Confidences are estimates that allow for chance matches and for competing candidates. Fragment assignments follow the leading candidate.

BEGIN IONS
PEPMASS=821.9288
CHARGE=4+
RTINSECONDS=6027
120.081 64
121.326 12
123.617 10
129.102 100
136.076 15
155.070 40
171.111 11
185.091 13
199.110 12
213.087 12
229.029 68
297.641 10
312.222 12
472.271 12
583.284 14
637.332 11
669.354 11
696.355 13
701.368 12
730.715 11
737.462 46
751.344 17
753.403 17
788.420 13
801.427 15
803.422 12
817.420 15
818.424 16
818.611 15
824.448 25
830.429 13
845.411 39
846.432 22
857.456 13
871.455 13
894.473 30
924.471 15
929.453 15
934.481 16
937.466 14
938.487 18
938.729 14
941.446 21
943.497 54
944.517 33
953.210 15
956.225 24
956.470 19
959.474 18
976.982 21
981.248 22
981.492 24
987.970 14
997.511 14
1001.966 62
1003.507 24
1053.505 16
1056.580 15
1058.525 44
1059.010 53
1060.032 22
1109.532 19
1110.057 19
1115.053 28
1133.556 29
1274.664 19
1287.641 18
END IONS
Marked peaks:
120.08  imm F
1001.97  b18^2
943.50  y8
1058.53  b19^2
845.41  b15^2
1115.05  b20^2
1056.58  y9
817.42  parent-H2O^4
937.47  b17^2
472.27  y4-H2O
Leading candidate: KADLESESFRPNLSDPSELLLPDQIEKLT
Reliability: toss-up

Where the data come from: Organism(s): Homo sapiens. Sample details: material: frontal cortex; clinical group: Alzheimer's disease. Digestion protease: Lys-N. Measured on Orbitrap Eclipse (HCD).